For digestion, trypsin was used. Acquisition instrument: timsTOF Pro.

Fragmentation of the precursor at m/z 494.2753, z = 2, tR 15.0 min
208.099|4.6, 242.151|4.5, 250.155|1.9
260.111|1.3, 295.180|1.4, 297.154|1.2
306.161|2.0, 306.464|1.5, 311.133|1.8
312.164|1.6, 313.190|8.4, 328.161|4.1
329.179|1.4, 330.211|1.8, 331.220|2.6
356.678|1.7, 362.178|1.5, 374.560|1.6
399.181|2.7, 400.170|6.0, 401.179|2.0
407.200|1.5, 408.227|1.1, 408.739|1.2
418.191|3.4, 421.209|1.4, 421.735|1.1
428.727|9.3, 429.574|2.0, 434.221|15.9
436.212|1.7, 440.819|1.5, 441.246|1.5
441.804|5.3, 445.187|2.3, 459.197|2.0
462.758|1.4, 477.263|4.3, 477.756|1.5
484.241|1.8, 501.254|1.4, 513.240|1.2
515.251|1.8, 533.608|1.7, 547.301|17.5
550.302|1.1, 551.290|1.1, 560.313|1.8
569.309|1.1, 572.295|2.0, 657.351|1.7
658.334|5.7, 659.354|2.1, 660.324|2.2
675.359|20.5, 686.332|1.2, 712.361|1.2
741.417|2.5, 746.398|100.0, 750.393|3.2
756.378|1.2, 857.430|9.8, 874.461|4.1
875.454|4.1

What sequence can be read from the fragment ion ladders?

Precursor (2+) at m/z 494.2753: neutral mass 986.536 Da.

y series, C-terminal end first, starting from the mass of water plus a proton (19.018):
y2 306.161: +287.143 = a gap consistent with M + R, or T + W
y3 434.221: +128.060 = Q
y4 547.301: +113.080 = L/I
y5 675.359: +128.058 = Q
y6 746.398: +71.039 = A
y7 874.461: +128.063 = Q
From the last y ion to the whole peptide (MH+): 113.08 = L/I

From the N-terminus, the b series, with one proton (1.007) as its origin:
b2 242.151: +241.144 = a gap consistent with L/I + Q
b3 313.190: +71.039 = A
b4 441.246: +128.056 = Q

Reading, N- to C-terminus: LQAQLQ<287.143> (unresolved stretches are given as masses). Leu and Ile weigh the same, so both are written L.

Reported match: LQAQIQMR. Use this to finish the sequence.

Gap 287.143 -> MR (287.142)
Peptide mass: 986.533 Da (calculated).

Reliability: almost certain, 99%
Assigned peaks: 242.151 is b2, 295.180 is b3-H2O, 306.161 is y2, 313.190 is b3, 328.161 is int(QAQ), 434.221 is y3, 441.246 is b4, 501.254 is int(QIQM), 547.301 is y4, 658.334 is y5-NH3, 675.359 is y5, 746.398 is y6, 857.430 is y7-NH3, 874.461 is y7